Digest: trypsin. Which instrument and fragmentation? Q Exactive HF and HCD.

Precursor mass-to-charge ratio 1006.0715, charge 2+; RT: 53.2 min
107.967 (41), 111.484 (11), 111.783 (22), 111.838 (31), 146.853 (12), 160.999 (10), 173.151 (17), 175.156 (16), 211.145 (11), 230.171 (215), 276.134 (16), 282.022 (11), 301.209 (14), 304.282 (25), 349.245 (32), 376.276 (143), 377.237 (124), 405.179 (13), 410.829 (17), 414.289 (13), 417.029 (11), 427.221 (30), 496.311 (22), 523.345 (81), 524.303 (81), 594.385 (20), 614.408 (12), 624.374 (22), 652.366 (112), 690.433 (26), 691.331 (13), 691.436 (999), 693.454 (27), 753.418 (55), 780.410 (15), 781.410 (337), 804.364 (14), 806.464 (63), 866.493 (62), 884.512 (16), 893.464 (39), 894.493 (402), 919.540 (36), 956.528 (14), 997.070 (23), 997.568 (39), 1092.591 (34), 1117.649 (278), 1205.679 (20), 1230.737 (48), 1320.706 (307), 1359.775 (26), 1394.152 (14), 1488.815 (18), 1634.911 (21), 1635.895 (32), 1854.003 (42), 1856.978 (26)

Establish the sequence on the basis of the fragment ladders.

Precursor at m/z 1006.0715 and 2+, hence neutral mass 2010.128 Da.

y series, read from the C-terminus, beginning at water plus a proton (19.018):
y1 376.276: +357.258 = K(+229.16)
y2 523.345: +147.069 = F
y3 594.385: +71.040 = A
y4 691.436: +97.051 = P
y5 806.464: +115.028 = D
y6 919.540: +113.076 = L/I
y8 1117.649: +198.109 = a gap that could be P + T
y9 1230.737: +113.088 = L/I
y10 1359.775: +129.038 = E
y12 1634.911: +275.136 = a gap that could be F + Q
Final y -> MH+: 376.22 = F with the terminal +229.16

For the b series, read from the N-terminus and start from a proton (1.007):
b1 377.237: +376.230 = F with the terminal +229.16
b2 524.303: +147.066 = F
b3 652.366: +128.063 = Q
b4 781.410: +129.044 = E
b5 894.493: +113.083 = L/I
b7 1092.591: +198.098 = a gap that could be P + T
b8 1205.679: +113.088 = L/I
b9 1320.706: +115.027 = D

These steps get as far as [+229.1629]-FFQEL<198.098>LDPAFK[+229.1629], leaving the gaps open. L = Leu or Ile.

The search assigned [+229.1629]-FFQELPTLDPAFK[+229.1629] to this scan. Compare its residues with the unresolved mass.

- PT: calculated 198.100, observed 198.098
Calculated mass 2010.123 Da; observed 2010.128 Da.

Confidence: very high, 99%
Fragment matches:
LP internal	211.145
cleaved tag	230.171
FQ internal	276.134
a_1	349.245
y_1	376.276
b_1	377.237
FQE internal	405.179
PTLD internal	427.221
a_2	496.311
y_2	523.345
b_2	524.303
y_3	594.385
a_3	624.374
b_3	652.366
y_4	691.436
a_4	753.418
b_4	781.410
y_5	806.464
a_5	866.493
b_5	894.493
y_6	919.540
prec-H2O²⁺	997.070
prec-NH3²⁺	997.568
b_7	1092.591
y_8	1117.649
b_8	1205.679
y_9	1230.737
b_9	1320.706
y_10	1359.775
y_12	1634.911